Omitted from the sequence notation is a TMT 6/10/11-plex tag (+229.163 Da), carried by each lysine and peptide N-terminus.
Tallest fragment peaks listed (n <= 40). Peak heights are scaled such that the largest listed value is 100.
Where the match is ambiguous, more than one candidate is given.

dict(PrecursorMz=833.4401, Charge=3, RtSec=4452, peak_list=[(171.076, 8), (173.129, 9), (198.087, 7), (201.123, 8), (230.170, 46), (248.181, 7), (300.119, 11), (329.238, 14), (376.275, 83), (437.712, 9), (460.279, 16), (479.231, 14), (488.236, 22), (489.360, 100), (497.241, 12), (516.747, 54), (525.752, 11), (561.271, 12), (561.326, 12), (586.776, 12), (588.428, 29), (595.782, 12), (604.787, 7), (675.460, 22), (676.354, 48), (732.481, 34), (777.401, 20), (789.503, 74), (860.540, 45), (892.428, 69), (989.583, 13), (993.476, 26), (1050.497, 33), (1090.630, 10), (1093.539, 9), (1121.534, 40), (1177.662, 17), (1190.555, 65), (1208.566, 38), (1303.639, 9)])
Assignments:
mz,ion
376.275,y1 +K
489.360,y2 +L
588.428,y3 +V
675.460,y4 +S
732.481,y5 +G
789.503,y6 +G
860.540,y7 +A
989.583,y8 +E
1090.630,y9 +T
1177.662,y10 +S
329.238,b1 +V
460.279,b2 +M
561.326,b3 +T
676.354,b4 +D
777.401,b5 +T
892.428,b6 +D
993.476,b7 +T
1050.497,b8 +G
1121.534,b9 +A
1208.566,b10 +S
1190.555,b10-H2O
1303.639,b11-H2O
1093.539,a9
173.129,internal-SI-CO
201.123,internal-SI
230.170,tag ion
Putative IDs:
#1 VMTDTDTGASISTEAGGSVLK - confident
PTMs: only the fixed ones
Elemental formula: C99[13C]8H182N24[15N]2O39S
Monoisotopic mass: 2497.2987 Da
Intensity explained: 82%
Cleavages seen: 20 of 20
Protein match: Solute carrier family 66 member 2 (BcDNA:SD10385, M9PEZ6)
Position in protein: 120-140
Species: Drosophila melanogaster
Precursor neutral mass: 2497.298 Da
Order not fixed by the main ion series: none

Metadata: Sample organism: Drosophila melanogaster. Proteins were cut into peptides with trypsin. Spectra were recorded on Orbitrap Fusion using HCD fragmentation.